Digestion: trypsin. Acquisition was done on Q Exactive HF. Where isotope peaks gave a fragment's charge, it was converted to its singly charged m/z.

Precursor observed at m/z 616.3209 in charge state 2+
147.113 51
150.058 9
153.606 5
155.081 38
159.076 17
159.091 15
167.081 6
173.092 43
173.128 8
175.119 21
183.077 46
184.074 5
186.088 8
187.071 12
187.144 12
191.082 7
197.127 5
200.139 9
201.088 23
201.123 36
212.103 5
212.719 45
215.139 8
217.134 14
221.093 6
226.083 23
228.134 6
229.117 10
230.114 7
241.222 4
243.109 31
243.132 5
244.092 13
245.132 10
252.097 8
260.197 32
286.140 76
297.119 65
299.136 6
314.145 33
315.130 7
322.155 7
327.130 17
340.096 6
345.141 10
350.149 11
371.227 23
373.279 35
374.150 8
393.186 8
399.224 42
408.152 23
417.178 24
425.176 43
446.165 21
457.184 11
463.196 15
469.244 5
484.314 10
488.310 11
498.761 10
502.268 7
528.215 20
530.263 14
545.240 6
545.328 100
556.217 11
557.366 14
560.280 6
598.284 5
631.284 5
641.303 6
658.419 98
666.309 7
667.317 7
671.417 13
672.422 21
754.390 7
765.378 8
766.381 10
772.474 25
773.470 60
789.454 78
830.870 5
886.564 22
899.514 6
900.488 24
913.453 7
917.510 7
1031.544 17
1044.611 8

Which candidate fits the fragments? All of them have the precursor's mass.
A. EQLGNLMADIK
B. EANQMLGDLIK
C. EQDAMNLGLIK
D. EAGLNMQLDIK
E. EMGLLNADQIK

B; EANQMLGDLIK.

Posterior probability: 99%
Annotated peaks:
| m/z | ion |
|---|---|
| 147.113 | y1 |
| 173.092 | a2 |
| 183.077 | b2-H2O |
| 201.088 | b2 |
| 260.197 | y2 |
| 286.140 | internal-LGD |
| 297.119 | b3-H2O |
| 314.145 | internal-ANQ |
| 315.130 | b3 |
| 373.279 | y3 |
| 374.150 | internal-NQM |
| 399.224 | internal-LGDL |
| 417.178 | internal-MLGD |
| 425.176 | b4-H2O |
| 488.310 | y4 |
| 545.328 | y5 |
| 556.217 | b5-H2O |
| 658.419 | y6 |
| 789.454 | y7 |
| 899.514 | y8-H2O |
| 900.488 | y8-NH3 |
| 917.510 | y8 |
| 1031.544 | y9 |